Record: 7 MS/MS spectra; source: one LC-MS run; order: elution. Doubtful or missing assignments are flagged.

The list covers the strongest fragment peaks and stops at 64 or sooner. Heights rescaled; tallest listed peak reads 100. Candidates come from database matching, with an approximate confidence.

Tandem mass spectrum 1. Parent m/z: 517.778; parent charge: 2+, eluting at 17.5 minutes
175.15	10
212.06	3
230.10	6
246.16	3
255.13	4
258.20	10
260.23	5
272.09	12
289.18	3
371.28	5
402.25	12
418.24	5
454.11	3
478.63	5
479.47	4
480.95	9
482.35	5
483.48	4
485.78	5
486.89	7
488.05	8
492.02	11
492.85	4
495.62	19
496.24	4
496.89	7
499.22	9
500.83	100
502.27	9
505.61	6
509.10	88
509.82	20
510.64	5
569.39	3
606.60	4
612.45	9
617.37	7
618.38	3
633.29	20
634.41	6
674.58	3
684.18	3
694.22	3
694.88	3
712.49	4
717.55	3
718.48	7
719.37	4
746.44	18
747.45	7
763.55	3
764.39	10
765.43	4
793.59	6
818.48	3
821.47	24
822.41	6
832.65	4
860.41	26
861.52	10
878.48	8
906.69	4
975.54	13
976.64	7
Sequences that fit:
- (+57.02)-RGFTNINR | fair
Fragment matches:
175.15	10	y1
212.06	3	unknown
230.10	6	unknown
246.16	3	unknown
255.13	4	unknown
258.20	10	unknown
260.23	5	unknown
272.09	12	y2-NH3
289.18	3	y2
371.28	5	unknown
402.25	12	y3
418.24	5	b3
454.11	3	unknown
478.63	5	unknown
479.47	4	unknown
480.95	9	unknown
482.35	5	unknown
483.48	4	unknown
485.78	5	unknown
486.89	7	unknown
488.05	8	unknown
492.02	11	unknown
492.85	4	unknown
495.62	19	unknown
496.24	4	unknown
496.89	7	unknown
499.22	9	y4-NH3
500.83	100	unknown
502.27	9	b4-NH3
505.61	6	unknown
509.10	88	parent-H2O++
509.82	20	unknown
510.64	5	unknown
569.39	3	unknown
606.60	4	unknown
612.45	9	unknown
617.37	7	y5
618.38	3	y5 isotope
633.29	20	b5
634.41	6	b5 isotope
674.58	3	unknown
684.18	3	unknown
694.22	3	unknown
694.88	3	unknown
712.49	4	unknown
717.55	3	unknown
718.48	7	unknown
719.37	4	unknown
746.44	18	b6
747.45	7	unknown
763.55	3	unknown
764.39	10	y6
765.43	4	y6 isotope
793.59	6	unknown
818.48	3	unknown
821.47	24	y7
822.41	6	y7 isotope
832.65	4	unknown
860.41	26	b7
861.52	10	b7 isotope
878.48	8	unknown
906.69	4	unknown
975.54	13	unknown
976.64	7	unknown

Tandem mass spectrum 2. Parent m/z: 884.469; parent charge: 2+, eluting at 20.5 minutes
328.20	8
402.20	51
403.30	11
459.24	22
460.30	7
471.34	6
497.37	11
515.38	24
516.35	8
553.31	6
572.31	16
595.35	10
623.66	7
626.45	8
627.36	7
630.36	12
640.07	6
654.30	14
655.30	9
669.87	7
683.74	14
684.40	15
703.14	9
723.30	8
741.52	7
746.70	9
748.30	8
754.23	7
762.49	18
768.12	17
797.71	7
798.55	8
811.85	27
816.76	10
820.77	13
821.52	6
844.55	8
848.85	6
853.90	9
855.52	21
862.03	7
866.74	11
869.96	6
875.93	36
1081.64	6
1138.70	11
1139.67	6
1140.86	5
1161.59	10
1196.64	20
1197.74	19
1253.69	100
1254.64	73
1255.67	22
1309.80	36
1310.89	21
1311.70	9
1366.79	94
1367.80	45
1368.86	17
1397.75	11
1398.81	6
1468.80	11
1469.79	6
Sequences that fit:
- GRNPQTGK(+57.02)EIDIPASK | tentative
- GRNPQTGKE(+57.02)IDIPASK | speculative
These differ only in where the modification sits.
Fragment matches (best match):
328.20	8	b3
402.20	51	y4
403.30	11	y4 isotope
459.24	22	unknown
460.30	7	unknown
471.34	6	unknown
497.37	11	y5-H2O
515.38	24	y5
516.35	8	y5 isotope
553.31	6	b5
572.31	16	unknown
595.35	10	unknown
623.66	7	unknown
626.45	8	a6
627.36	7	unknown
630.36	12	y6
640.07	6	unknown
654.30	14	b6
655.30	9	unknown
669.87	7	unknown
683.74	14	unknown
684.40	15	unknown
703.14	9	unknown
723.30	8	unknown
741.52	7	unknown
746.70	9	unknown
748.30	8	unknown
754.23	7	unknown
762.49	18	unknown
768.12	17	b14++
797.71	7	unknown
798.55	8	unknown
811.85	27	unknown
816.76	10	unknown
820.77	13	unknown
821.52	6	unknown
844.55	8	unknown
848.85	6	unknown
853.90	9	unknown
855.52	21	y8-NH3
862.03	7	unknown
866.74	11	unknown
869.96	6	unknown
875.93	36	parent-H2O++
1081.64	6	unknown
1138.70	11	b10
1139.67	6	b10 isotope
1140.86	5	unknown
1161.59	10	unknown
1196.64	20	unknown
1197.74	19	unknown
1253.69	100	b11
1254.64	73	b11 isotope
1255.67	22	unknown
1309.80	36	unknown
1310.89	21	unknown
1311.70	9	unknown
1366.79	94	b12
1367.80	45	b12 isotope
1368.86	17	unknown
1397.75	11	unknown
1398.81	6	unknown
1468.80	11	unknown
1469.79	6	unknown

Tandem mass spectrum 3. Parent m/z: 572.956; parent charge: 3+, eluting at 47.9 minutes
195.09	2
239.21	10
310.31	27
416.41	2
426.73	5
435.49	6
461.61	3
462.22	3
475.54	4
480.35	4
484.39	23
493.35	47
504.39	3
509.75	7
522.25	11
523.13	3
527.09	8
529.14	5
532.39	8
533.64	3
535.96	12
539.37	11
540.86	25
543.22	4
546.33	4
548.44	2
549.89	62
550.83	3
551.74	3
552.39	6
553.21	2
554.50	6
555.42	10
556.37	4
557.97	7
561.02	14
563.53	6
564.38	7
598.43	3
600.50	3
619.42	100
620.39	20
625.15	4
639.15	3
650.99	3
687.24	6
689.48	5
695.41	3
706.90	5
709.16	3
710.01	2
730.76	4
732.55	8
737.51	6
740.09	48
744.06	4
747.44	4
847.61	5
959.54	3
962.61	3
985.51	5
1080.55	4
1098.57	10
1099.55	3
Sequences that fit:
- THTTK(+57.02)EDDIPSFIR | fair
- THTTKE(+57.02)DDIPSFIR | speculative
These differ only in where the modification sits.
Fragment matches (best match):
195.09	2	unknown
239.21	10	b2
310.31	27	y5++
416.41	2	unknown
426.73	5	unknown
435.49	6	unknown
461.61	3	unknown
462.22	3	unknown
475.54	4	unknown
480.35	4	unknown
484.39	23	b8-H2O++
493.35	47	b8++
504.39	3	y4-H2O
509.75	7	unknown
522.25	11	y4
523.13	3	y4 isotope
527.09	8	unknown
529.14	5	unknown
532.39	8	unknown
533.64	3	unknown
535.96	12	unknown
539.37	11	y13+++
540.86	25	b9-H2O++
543.22	4	unknown
546.33	4	y9++
548.44	2	unknown
549.89	62	b9++
550.83	3	unknown
551.74	3	unknown
552.39	6	unknown
553.21	2	unknown
554.50	6	unknown
555.42	10	unknown
556.37	4	unknown
557.97	7	unknown
561.02	14	unknown
563.53	6	unknown
564.38	7	unknown
598.43	3	unknown
600.50	3	unknown
619.42	100	y5
620.39	20	y5 isotope
625.15	4	unknown
639.15	3	unknown
650.99	3	unknown
687.24	6	unknown
689.48	5	y11++
695.41	3	unknown
706.90	5	unknown
709.16	3	unknown
710.01	2	unknown
730.76	4	unknown
732.55	8	y6
737.51	6	b6-H2O
740.09	48	y12++
744.06	4	unknown
747.44	4	unknown
847.61	5	y7
959.54	3	unknown
962.61	3	y8
985.51	5	b8
1080.55	4	b9-H2O
1098.57	10	b9
1099.55	3	b9 isotope

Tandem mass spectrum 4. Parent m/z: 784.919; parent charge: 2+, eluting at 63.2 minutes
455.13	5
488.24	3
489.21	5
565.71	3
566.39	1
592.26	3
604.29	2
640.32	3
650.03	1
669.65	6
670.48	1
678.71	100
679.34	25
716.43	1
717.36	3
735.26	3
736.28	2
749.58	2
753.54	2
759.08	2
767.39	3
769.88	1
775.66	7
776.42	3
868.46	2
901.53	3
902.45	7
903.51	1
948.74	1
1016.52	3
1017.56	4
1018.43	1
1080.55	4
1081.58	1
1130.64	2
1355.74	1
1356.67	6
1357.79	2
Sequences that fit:
- VIPEIDGKLDGGAQ(+0.98)R | good
Mods: deamidation on Q14
Cleavages seen: 7 of 14
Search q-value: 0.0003
Residues whose order the peaks leave open: V1-I2, P3-E4, G7-K8, G11-R15
Fragment matches:
455.13	5	unknown
488.24	3	unknown
489.21	5	y5
565.71	3	y11++
566.39	1	unknown
592.26	3	unknown
604.29	2	y6
640.32	3	unknown
650.03	1	unknown
669.65	6	unknown
670.48	1	unknown
678.71	100	y13++
679.34	25	unknown
716.43	1	unknown
717.36	3	y7
735.26	3	unknown
736.28	2	unknown
749.58	2	unknown
753.54	2	unknown
759.08	2	unknown
767.39	3	unknown
769.88	1	unknown
775.66	7	unknown
776.42	3	unknown
868.46	2	unknown
901.53	3	unknown
902.45	7	y9
903.51	1	y9 isotope
948.74	1	unknown
1016.52	3	unknown
1017.56	4	y10
1018.43	1	y10 isotope
1080.55	4	b10
1081.58	1	b10 isotope
1130.64	2	unknown
1355.74	1	unknown
1356.67	6	y13
1357.79	2	y13 isotope

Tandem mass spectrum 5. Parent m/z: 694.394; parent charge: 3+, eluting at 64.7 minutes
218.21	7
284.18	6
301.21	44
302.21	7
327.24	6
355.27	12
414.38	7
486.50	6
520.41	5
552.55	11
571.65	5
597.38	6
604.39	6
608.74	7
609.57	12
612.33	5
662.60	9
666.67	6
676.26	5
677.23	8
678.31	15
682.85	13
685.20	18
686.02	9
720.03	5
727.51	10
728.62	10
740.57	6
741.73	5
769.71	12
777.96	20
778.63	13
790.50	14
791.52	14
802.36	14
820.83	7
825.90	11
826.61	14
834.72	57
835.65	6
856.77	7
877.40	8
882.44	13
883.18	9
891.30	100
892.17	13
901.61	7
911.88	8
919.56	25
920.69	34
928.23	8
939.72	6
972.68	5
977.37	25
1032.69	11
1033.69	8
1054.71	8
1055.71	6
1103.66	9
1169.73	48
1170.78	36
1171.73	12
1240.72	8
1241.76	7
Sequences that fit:
- KLQLEDVSENK(+57.02)NVIIPGK | fair
- KLQLEDVSE(+57.02)NKNVIIPGK | speculative
These differ only in where the modification sits.
Fragment matches (best match):
218.21	7	unknown
284.18	6	y3-NH3
301.21	44	y3
302.21	7	unknown
327.24	6	unknown
355.27	12	unknown
414.38	7	y4
486.50	6	unknown
520.41	5	y9++
552.55	11	unknown
571.65	5	unknown
597.38	6	unknown
604.39	6	unknown
608.74	7	unknown
609.57	12	unknown
612.33	5	b5
662.60	9	b11-H2O++
666.67	6	unknown
676.26	5	unknown
677.23	8	unknown
678.31	15	y12++
682.85	13	unknown
685.20	18	unknown
686.02	9	unknown
720.03	5	unknown
727.51	10	b6
728.62	10	b12++
740.57	6	y7
741.73	5	unknown
769.71	12	unknown
777.96	20	b13++
778.63	13	unknown
790.50	14	unknown
791.52	14	unknown
802.36	14	unknown
820.83	7	unknown
825.90	11	b14-NH3++ or b14-H2O++
826.61	14	b7
834.72	57	b14++
835.65	6	unknown
856.77	7	y15++
877.40	8	unknown
882.44	13	b15-NH3++ or b15-H2O++
883.18	9	unknown
891.30	100	b15++
892.17	13	unknown
901.61	7	unknown
911.88	8	unknown
919.56	25	unknown
920.69	34	y16++
928.23	8	unknown
939.72	6	b16++
972.68	5	unknown
977.37	25	y17++
1032.69	11	unknown
1033.69	8	unknown
1054.71	8	unknown
1055.71	6	unknown
1103.66	9	unknown
1169.73	48	unknown
1170.78	36	unknown
1171.73	12	unknown
1240.72	8	unknown
1241.76	7	unknown

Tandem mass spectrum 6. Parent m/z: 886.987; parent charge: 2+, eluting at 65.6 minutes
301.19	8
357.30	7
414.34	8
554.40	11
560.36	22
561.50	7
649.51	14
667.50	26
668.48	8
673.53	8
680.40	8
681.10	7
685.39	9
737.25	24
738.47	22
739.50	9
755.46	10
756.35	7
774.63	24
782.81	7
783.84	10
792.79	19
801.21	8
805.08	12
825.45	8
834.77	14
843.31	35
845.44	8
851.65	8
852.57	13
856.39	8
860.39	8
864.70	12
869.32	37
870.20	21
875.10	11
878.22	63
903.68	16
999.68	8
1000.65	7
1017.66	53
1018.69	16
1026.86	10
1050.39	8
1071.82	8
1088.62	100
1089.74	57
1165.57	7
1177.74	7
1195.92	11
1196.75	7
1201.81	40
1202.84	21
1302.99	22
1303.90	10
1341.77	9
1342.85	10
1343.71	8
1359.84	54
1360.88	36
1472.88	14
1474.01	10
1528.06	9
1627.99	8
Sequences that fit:
- ATQLGTIANETIK(+57.02)EVK | tentative
- ATQLGTIANETIKE(+57.02)VK | speculative
These differ only in where the modification sits.
Fragment matches (best match):
301.19	8	b3
357.30	7	y3-H2O
414.34	8	b4
554.40	11	b6-H2O
560.36	22	y4
561.50	7	y4 isotope
649.51	14	unknown
667.50	26	b7-H2O
668.48	8	unknown
673.53	8	y5
680.40	8	y12++
681.10	7	unknown
685.39	9	b7
737.25	24	y13++
738.47	22	unknown
739.50	9	unknown
755.46	10	unknown
756.35	7	unknown
774.63	24	y6
782.81	7	unknown
783.84	10	unknown
792.79	19	unknown
801.21	8	y14++
805.08	12	unknown
825.45	8	unknown
834.77	14	unknown
843.31	35	unknown
845.44	8	unknown
851.65	8	y15++
852.57	13	b9-H2O
856.39	8	unknown
860.39	8	unknown
864.70	12	unknown
869.32	37	unknown
870.20	21	unknown
875.10	11	unknown
878.22	63	parent-H2O++
903.68	16	y7
999.68	8	unknown
1000.65	7	unknown
1017.66	53	y8
1018.69	16	y8 isotope
1026.86	10	unknown
1050.39	8	unknown
1071.82	8	y9-NH3
1088.62	100	y9
1089.74	57	y9 isotope
1165.57	7	unknown
1177.74	7	unknown
1195.92	11	unknown
1196.75	7	unknown
1201.81	40	y10
1202.84	21	y10 isotope
1302.99	22	y11
1303.90	10	y11 isotope
1341.77	9	y12-H2O
1342.85	10	y12-NH3
1343.71	8	y12-NH3 isotope
1359.84	54	y12
1360.88	36	y12 isotope
1472.88	14	y13
1474.01	10	y13 isotope
1528.06	9	b14
1627.99	8	unknown

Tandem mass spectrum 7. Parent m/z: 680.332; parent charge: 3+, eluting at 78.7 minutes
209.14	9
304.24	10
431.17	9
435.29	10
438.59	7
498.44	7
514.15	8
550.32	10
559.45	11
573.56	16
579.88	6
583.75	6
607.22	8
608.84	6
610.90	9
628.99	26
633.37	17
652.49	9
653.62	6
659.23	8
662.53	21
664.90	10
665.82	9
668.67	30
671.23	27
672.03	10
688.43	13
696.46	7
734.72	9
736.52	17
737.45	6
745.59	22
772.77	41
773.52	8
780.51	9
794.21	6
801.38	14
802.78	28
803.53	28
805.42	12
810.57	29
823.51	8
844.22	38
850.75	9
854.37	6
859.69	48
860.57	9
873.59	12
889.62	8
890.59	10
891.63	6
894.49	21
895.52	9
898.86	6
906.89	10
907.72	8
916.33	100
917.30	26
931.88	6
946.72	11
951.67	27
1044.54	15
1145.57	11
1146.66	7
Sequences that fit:
- HALLN(+0.98)GESATQDIEQHFK | firm
Mods: deamidation on N5
Cleavages seen: 15 of 17
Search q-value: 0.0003
Protein: 3-dehydroquinate synthase (aroB, A6QH16)
Residues whose order the peaks leave open: Q11-D12, F17-K18
Fragment matches:
209.14	9	b2
304.24	10	b3-H2O or b6++
431.17	9	y3
435.29	10	b4
438.59	7	unknown
498.44	7	b10++
514.15	8	unknown
550.32	10	b5
559.45	11	y4
573.56	16	y9++ or y15+++
579.88	6	unknown
583.75	6	unknown
607.22	8	b6
608.84	6	y10++
610.90	9	unknown
628.99	26	unknown
633.37	17	unknown
652.49	9	y11++
653.62	6	unknown
659.23	8	unknown
662.53	21	unknown
664.90	10	unknown
665.82	9	unknown
668.67	30	unknown
671.23	27	unknown
672.03	10	unknown
688.43	13	y5
696.46	7	unknown
734.72	9	unknown
736.52	17	b7 or y13-H2O++
737.45	6	unknown
745.59	22	y13++
772.77	41	unknown
773.52	8	unknown
780.51	9	unknown
794.21	6	unknown
801.38	14	y6
802.78	28	y14++
803.53	28	unknown
805.42	12	unknown
810.57	29	unknown
823.51	8	b8
844.22	38	unknown
850.75	9	unknown
854.37	6	unknown
859.69	48	y15++
860.57	9	unknown
873.59	12	b16++
889.62	8	unknown
890.59	10	unknown
891.63	6	unknown
894.49	21	b9
895.52	9	b9 isotope
898.86	6	unknown
906.89	10	unknown
907.72	8	unknown
916.33	100	y7 or y16++
917.30	26	unknown
931.88	6	unknown
946.72	11	unknown
951.67	27	y17++
1044.54	15	y8
1145.57	11	y9
1146.66	7	y9 isotope

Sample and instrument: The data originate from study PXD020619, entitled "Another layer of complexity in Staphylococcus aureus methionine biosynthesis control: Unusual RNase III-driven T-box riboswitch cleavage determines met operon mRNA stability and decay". Biological source: Staphylococcus aureus subsp. aureus str. Newman. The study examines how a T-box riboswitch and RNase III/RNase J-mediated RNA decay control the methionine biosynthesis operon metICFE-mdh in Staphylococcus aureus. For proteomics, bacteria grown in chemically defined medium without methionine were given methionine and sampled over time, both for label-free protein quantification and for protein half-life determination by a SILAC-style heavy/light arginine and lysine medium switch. The protease here was trypsin. Fragmentation was done with CID. Fragments were measured at unit resolution, so match them within 0.5 m/z.